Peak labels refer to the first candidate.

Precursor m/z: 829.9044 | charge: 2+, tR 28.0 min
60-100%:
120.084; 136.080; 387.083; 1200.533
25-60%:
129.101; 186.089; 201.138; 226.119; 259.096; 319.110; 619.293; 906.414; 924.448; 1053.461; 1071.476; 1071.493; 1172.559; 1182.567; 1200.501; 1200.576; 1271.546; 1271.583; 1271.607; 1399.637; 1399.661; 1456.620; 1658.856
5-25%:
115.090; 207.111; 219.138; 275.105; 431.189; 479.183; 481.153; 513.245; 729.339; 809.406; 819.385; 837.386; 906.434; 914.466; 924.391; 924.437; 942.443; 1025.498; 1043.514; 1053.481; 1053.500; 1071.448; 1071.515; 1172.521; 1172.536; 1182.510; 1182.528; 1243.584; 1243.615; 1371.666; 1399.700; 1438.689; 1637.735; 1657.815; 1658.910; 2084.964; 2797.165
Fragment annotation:
- b2, 259.10
- b5, 619.29
- b7, 837.39
- b8, 924.44
- b9, 1071.49
- b10, 1200.53
- b11, 1271.58
- b12, 1399.64
- b13, 1456.62
- b7-H2O, 819.39
- b8-H2O, 906.41
- b9-H2O, 1053.48
- b10-H2O, 1182.53
- b13-H2O, 1438.69
- a7, 809.41
- a9, 1043.51
- a10, 1172.54
- a11, 1243.58
- Imm-F, 120.08
Leading candidate: EEFGRFASFEAQGAL
Probability: 0.99
PTMs: none | Molecular formula: C75H107N19O24 | Calculated mass: 1657.7736 Da | Precursor mass error: +12.4 ppm | Matched intensity: 34% | Bond coverage: 9 of 14 | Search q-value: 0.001 | Protein: HLA class II histocompatibility antigen, DR alpha chain (HLA-DRA, P01903) | Location: 71-85 | Residues the ladder does not order: F3-R5, F6-A7, A14-L15

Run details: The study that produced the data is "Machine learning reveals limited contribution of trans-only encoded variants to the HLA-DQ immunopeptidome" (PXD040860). The sample was obtained from Homo sapiens. Sample details: run type: fraction series; strain: IHW09072; material: HLA-homozygous B lymphoblastoid cells; medium: RPMI with 15% fetal bovine serum and sodium pyruvate; extract: HLA-DQ-bound peptides (SPVL3 antibody affinity eluate); fraction: RP-HPLC fraction 24. Digestion: none; peptides measured without protease treatment. The instrument used was TripleTOF 5600.